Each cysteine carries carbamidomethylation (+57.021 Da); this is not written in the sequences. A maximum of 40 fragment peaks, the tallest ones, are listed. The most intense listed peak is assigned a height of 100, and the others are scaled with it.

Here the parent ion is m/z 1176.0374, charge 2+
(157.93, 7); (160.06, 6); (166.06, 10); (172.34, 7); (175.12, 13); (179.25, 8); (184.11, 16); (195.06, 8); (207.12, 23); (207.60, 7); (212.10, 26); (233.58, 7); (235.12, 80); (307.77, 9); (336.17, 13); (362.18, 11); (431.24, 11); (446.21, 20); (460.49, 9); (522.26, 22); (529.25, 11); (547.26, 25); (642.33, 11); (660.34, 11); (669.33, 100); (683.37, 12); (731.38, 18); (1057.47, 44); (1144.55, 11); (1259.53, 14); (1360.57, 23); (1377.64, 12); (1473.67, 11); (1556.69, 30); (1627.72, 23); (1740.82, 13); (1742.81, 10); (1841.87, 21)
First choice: (+26)-NAPHTLAM(ox)LTSDSWDFPYSR
Confidence in the match: strong, 90%
Mass error: -3.6 ppm; Explained intensity: 80%; Bond coverage: 12 of 19; Source protein: Glycine dehydrogenase (decarboxylating) (gcvP, A5FMT0); Residues: 886-905; Protein's organism: Flavobacterium johnsoniae; Order not shown by the fragments: N1-A2, P3-H4, S11-D12, S13-D15, P17-S19
Marked peaks: 175.12 -> y1, 184.11 -> a2, 207.12 -> internal-PH-CO, 212.10 -> b2, 235.12 -> internal-PH, 336.17 -> internal-PHT, 446.21 -> b4, 522.26 -> y4, 529.25 -> b5-H2O, 547.26 -> b5, 642.33 -> b6-H2O, 660.34 -> b6, 669.33 -> y5, 731.38 -> b7, 1057.47 -> y8, 1259.53 -> y10, 1360.57 -> y11, 1473.67 -> y12, 1556.69 -> y13-CH4SO, 1627.72 -> y14-CH4SO, 1740.82 -> y15-CH4SO, 1841.87 -> y16-CH4SO

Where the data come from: The biological source of the sample is Flavobacterium johnsoniae UW101. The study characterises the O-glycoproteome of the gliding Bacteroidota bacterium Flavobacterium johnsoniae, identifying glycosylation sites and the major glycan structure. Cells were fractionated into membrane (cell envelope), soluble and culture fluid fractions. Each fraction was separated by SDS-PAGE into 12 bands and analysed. Protease for the digest: trypsin. Acquisition instrument: Orbitrap Fusion Lumos.